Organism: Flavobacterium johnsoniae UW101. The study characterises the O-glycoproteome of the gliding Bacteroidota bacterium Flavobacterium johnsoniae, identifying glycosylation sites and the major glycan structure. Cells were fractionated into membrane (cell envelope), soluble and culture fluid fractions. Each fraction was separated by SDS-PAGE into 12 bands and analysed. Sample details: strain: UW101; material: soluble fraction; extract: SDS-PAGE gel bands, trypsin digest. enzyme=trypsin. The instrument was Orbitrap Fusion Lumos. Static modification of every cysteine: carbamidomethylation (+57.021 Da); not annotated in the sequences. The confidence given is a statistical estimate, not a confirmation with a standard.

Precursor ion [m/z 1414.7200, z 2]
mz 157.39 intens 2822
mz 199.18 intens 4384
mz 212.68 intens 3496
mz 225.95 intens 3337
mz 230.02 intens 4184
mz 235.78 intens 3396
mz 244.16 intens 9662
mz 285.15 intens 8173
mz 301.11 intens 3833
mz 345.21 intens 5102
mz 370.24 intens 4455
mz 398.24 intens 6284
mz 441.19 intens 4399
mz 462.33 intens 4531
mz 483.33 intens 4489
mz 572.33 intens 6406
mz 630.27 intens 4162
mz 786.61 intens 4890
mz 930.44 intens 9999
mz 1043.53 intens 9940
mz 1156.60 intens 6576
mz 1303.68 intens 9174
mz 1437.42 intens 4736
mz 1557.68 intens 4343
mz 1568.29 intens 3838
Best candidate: ILGNIESELEAENIFIINEDQVTPK (prob. 90%)
Molecular formula: C125H202N30O44
Calculated mass: 2827.4491 Da
Error: -8.4 ppm
Explained intensity: 59%
Bond coverage: 8 of 24
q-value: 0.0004
Protein match: Polyphosphate kinase (ppk, A5FB84)
Protein positions: 96-120
Neutral mass: 2827.425 Da
Ions assigned:
a2	199.18
y2	244.16
int(LGN)	285.15
y3	345.21
a4	370.24
b4	398.24
y5	572.33
y8	930.44
y9	1043.53
y10	1156.60
y11	1303.68